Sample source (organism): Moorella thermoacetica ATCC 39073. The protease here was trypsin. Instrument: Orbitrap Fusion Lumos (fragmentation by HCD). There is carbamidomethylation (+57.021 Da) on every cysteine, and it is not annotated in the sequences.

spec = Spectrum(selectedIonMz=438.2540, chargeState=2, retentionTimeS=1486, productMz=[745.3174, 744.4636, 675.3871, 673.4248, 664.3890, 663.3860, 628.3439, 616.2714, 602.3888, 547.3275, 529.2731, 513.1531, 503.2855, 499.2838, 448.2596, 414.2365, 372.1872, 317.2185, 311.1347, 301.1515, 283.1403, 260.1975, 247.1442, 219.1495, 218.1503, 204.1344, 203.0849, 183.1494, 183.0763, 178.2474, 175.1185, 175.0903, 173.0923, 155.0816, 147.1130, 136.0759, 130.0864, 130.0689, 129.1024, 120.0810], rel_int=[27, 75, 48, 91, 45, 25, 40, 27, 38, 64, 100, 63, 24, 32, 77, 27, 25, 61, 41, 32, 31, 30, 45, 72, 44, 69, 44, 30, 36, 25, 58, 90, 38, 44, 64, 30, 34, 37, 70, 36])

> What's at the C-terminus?
Lysine (K).

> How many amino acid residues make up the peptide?
Residues: 9.

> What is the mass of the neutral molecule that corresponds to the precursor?
In daltons, 874.493, from (m/z − 1.00728) × 2.

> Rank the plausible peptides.
* MAATGAIIK (0.99)

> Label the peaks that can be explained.
ion	m/z
y1-H2O+	129.10
y1-NH3+	130.09
y1+	147.11
a2+	175.09
b2+	203.08
y2+	260.20
int(AATG)	301.15
y6+	602.39
y7+	673.42
y8+	744.46
Further peaks fit a co-eluting peptide: EAGAVMLGK (2+, m/z 438.24): y2+ 204.13, y3+ 317.22, y4+ 448.26, y5+ 547.33, y7+ 675.39